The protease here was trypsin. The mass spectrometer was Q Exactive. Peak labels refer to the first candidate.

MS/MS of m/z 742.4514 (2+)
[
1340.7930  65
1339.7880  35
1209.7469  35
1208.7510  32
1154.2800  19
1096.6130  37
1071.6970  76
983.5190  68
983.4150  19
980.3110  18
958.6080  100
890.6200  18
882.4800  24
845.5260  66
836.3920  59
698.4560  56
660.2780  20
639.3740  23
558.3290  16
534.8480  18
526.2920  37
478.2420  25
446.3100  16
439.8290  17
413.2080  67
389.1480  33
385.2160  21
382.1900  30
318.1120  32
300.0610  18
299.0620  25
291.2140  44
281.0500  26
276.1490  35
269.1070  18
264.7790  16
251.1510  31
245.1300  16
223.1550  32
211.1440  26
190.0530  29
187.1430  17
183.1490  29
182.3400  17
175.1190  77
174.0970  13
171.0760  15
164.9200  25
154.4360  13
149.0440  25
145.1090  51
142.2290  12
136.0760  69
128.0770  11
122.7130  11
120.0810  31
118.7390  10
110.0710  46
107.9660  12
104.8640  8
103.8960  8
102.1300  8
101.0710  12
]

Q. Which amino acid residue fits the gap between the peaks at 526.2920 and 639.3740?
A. A residue mass of 113.0841, that of leucine or isoleucine (L/I), matches the observed gap of 113.0820.

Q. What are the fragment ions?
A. {"immonium H": 110.0710, "immonium F": 120.0810, "intact tag": 145.1090, "y1": 175.1190, "b1": 276.1490, "a2": 385.2160, "b2": 413.2080, "b3": 526.2920, "b4": 639.3740, "y6": 698.4560, "y7": 845.5260, "y8": 958.6080, "y9": 1071.6970, "y10": 1208.7510, "y10 M+1": 1209.7469}

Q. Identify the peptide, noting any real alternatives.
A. (itraq4)-MHLLFPLTLVR
Probability correct: 0.99
Could also be: n/a

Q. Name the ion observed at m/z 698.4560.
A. The peak at m/z 698.4560 belongs to y6, i.e. the last 6 residues (PLTLVR), charge 1+.

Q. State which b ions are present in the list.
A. b1, b2, b3 and b4.

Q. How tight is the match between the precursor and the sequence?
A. m/z (calc) = 742.4506; error = +1.1 ppm.

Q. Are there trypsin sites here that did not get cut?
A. Count: 0.